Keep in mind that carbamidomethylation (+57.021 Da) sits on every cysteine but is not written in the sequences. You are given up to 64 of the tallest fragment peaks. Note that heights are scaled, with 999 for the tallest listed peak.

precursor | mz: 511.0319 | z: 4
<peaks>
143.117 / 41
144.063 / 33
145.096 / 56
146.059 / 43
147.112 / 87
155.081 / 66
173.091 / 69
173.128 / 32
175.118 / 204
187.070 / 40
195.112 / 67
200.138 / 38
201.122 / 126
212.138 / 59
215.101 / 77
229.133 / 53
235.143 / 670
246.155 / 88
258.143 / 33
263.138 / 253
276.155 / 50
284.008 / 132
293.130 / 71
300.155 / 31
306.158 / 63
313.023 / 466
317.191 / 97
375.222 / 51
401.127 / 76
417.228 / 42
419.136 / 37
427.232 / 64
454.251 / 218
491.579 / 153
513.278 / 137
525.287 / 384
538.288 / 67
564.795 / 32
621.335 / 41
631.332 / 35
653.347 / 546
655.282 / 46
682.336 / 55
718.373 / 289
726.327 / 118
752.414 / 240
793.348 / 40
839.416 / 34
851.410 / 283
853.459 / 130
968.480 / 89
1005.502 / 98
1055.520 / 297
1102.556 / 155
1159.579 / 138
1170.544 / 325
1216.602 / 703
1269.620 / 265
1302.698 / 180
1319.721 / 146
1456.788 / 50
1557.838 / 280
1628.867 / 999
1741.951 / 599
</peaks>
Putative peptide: EGLLATHPRPGQERPGVAR
Confidence: fairly high
Formula: C87H145N31O26; Calculated monoisotopic mass: 2040.0977 Da; Error: +0.4 ppm; Intensity explained: 25%; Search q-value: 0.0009; Protein's organism: Homo sapiens; Order not fixed by the main ion series: E1-G2, P8-V17
Peak annotations: 175.118 [y1] | 246.155 [y2] | 1319.721 [y12] | 1456.788 [y13] | 1557.838 [y14] | 1628.867 [y15] | 1741.951 [y16] | 187.070 [b2] | 300.155 [b3] | 1302.698 [y12-NH3]

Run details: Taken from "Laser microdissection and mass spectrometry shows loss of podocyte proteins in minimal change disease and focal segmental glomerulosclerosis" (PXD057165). In terms of species, the sample is from Homo sapiens. The sample: material: kidney glomeruli (laser-microdissected, FFPE biopsy); clinical group: control (time zero kidney transplant). The sample was digested using trypsin. Measured on Q Exactive.